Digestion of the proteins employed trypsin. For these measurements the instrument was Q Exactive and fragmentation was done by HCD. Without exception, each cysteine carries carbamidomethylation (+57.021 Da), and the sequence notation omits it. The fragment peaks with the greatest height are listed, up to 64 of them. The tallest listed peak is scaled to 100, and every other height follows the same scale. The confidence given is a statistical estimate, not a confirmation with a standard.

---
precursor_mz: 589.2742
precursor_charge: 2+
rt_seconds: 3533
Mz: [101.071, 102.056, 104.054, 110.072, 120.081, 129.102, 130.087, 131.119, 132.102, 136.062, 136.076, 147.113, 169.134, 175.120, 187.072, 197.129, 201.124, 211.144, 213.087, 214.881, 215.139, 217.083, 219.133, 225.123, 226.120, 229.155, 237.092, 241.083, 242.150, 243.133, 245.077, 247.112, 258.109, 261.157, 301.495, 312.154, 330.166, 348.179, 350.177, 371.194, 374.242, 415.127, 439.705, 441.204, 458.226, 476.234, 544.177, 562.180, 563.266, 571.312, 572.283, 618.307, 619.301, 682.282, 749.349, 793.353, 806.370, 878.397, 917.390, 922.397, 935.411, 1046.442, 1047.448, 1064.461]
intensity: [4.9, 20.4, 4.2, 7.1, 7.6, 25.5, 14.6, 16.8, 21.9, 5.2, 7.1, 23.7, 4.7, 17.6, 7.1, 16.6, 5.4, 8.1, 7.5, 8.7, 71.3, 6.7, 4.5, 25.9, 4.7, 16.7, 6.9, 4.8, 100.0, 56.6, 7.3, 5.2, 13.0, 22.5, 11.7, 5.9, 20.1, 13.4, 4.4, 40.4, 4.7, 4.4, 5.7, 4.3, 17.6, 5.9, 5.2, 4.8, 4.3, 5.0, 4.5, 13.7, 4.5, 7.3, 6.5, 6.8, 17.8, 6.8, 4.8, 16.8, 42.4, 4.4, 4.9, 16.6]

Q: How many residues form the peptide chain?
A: A total of 10 residues.

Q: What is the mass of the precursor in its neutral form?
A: The neutral mass is 1176.534 Da, from (m/z − 1.00728) × 2.

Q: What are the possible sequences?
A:
1. IEEGMDQ[+0.9840]INK, 90%
2. IEEGMDQIN[+0.9840]K, 5%
Same sequence; the site is what is uncertain.

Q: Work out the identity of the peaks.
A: 215.14 -> a2+ | 243.13 -> b2+ | 935.41 -> y8+ | 225.12 -> b2-H2O+ | 129.10 -> y1-H2O+ | 147.11 -> y1+ | 261.16 -> y2+ | 102.06 -> imm E | 806.37 -> y7+ | 1064.46 -> y9+ | 130.09 -> y1-NH3+ | 618.31 -> y5+ | 749.35 -> y6+ | 1047.45 -> y9-NH3+ | 917.39 -> b8+ | 374.24 -> y3+ | 1046.44 -> y9-H2O+ | 104.05 -> imm M

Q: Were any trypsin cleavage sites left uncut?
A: No missed sites.

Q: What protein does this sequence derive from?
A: Synaptosomal-associated protein 25-A (snap25a, Q5TZ66, Danio rerio), residues 60 to 69 (not unique: other genes encoding it, 9).